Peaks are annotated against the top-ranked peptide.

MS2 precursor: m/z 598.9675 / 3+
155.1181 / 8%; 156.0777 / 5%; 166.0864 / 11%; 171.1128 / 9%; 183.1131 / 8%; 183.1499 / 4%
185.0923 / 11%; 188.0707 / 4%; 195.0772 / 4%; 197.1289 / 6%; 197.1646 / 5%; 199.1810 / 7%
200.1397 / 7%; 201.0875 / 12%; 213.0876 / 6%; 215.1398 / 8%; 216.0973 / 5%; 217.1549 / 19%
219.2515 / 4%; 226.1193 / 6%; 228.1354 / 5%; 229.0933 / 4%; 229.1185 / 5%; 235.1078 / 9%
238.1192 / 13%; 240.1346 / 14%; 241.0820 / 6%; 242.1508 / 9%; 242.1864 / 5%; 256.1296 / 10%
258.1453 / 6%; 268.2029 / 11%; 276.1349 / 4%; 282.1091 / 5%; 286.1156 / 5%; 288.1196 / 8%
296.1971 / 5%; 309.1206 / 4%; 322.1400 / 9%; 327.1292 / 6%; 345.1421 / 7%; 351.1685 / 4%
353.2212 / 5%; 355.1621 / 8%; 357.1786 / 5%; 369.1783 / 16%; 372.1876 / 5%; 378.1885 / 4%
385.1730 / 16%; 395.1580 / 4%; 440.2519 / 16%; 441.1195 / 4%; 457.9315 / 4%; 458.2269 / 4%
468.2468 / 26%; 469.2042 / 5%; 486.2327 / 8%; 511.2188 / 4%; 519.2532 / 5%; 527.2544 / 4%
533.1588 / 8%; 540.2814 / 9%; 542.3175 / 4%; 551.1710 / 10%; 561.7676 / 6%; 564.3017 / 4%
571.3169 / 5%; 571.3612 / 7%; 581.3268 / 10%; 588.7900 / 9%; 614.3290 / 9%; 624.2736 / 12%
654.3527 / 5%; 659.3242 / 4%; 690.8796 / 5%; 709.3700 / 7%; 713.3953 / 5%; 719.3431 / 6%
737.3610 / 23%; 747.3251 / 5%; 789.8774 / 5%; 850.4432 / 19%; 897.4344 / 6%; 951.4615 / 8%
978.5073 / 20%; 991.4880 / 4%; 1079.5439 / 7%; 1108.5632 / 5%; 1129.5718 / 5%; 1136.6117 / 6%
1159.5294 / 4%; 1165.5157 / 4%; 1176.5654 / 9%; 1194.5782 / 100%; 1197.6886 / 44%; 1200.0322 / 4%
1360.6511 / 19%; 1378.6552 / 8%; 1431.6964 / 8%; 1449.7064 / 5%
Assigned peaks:
217.1549  y2
624.2736  b6
737.3610  b7
369.1783  b7++
850.4432  b8
978.5073  b9
1079.5439  b10
540.2814  b10++
1194.5782  b11
1378.6552  b13
1449.7064  b14
789.8774  b15++
226.1193  b2-H2O
469.2042  b5-H2O
235.1078  b5-H2O++
719.3431  b7-H2O
1176.5654  b11-H2O
588.7900  b11-H2O++
1360.6511  b13-H2O
1431.6964  b14-H2O
238.1192  int. PSA-H2O
256.1296  int. PSA
288.1196  int. SAE
327.1292  int. QTD-H2O
345.1421  int. QTD
372.1876  int. KDGA
385.1730  int. PSAE
458.2269  int. IQTD
Potential peptides:
- DKDGAHIIQTDPSAEVV [confident]
Modifications: none
Molecular formula: C76H123N21O29
Calculated mass: 1793.8796 Da
Protein: Proteasome subunit alpha type-1 (pas-6, O44156)
Position in protein: 138-154
Precursor neutral mass: 1793.881 Da
Specificity: one end was not made by the enzyme
Stretches of unproven order: D1-H6, P12-S13

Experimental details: The origin of the sample is Caenorhabditis elegans. The sample: strain: syp-4::ha(ie29); gfp::cosa-1(meIs8); genotype: HA-tagged SYP-4, GFP-tagged COSA-1; material: meiotic nuclei from germline; time: young adult (48 hours after L1); medium: peptone-enriched nematode growth medium with E. coli OP50; treatment: bait: anti-HA antibody (SYP-4::HA); extract: anti-HA immunoprecipitation, in-gel digestion. Digestion enzyme: chymotrypsin.